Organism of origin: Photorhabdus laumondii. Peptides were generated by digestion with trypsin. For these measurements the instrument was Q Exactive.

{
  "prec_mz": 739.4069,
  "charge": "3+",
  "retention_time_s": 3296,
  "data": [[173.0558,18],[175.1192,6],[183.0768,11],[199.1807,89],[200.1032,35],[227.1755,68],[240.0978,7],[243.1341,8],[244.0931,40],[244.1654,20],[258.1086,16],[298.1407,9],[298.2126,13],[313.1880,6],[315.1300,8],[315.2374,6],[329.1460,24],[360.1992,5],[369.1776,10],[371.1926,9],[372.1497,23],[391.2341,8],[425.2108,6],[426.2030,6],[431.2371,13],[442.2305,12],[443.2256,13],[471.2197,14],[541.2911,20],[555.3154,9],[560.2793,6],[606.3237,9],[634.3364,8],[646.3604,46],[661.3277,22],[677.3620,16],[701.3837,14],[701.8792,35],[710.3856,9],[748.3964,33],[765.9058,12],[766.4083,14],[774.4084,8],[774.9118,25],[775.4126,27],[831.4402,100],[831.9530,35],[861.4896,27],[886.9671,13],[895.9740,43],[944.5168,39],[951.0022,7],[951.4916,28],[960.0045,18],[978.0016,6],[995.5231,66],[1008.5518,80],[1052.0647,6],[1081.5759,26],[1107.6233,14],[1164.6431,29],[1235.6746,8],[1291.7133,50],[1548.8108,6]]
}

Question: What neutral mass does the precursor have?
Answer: Neutral mass: 2215.199 Da; formula: (m/z − 1.00728) × 3.

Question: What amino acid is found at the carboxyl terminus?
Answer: The residue is arginine (R).

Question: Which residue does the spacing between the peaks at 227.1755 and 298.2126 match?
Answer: gap=71.0371; residue=alanine (A); residue mass=71.0371

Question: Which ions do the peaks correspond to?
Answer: y1 175.1192 | y4 360.1992 | y5 431.2371 | y6 560.2793 | y7 661.3277 | y8 774.4084 | y9 831.4402 | y10 944.5168 | y11 1081.5759 | y11(2+) 541.2911 | y13 1291.7133 | y13(2+) 646.3604 | y14(2+) 710.3856 | y15 1548.8108 | y15(2+) 774.9118 | y17(2+) 895.9740 | y18(2+) 960.0045 | y19(2+) 995.5231 | y20(2+) 1052.0647 | b2 227.1755 | b3 298.2126 | b5 555.3154 | y14-H2O(2+) 701.3837 | y14-NH3(2+) 701.8792 | y15-H2O(2+) 765.9058 | y17-H2O(2+) 886.9671 | y18-H2O(2+) 951.0022 | y18-NH3(2+) 951.4916 | a2 199.1807 | int. AQ 200.1032 | int. QE-H2O 240.0978 | int. EI 243.1341 | int. QE 258.1086 | int. LAQ 313.1880 | int. AQE 329.1460 | int. QEI 371.1926 | int. LAQE 442.2305 | y15-H2O(2+) iso1 766.4083 | y15(2+) iso1 775.4126

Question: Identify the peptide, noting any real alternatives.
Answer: LLAQEIEQPLHLGITEAGGAR
Estimated confidence: 0.99
Apparently also in the isolation window: DGAAGVFLAANTFPK, charge 2, m/z 739.89; its peaks: b2 173.0558 | b3 244.0931 | y2 244.1654 | b4 315.1300 | b5 372.1497 | y3 391.2341 | b6 471.2197 | y5 606.3237 | y6 677.3620 | y7 748.3964 | y8 861.4896 | y9 1008.5518 | y10 1107.6233 | y11 1164.6431 | y12 1235.6746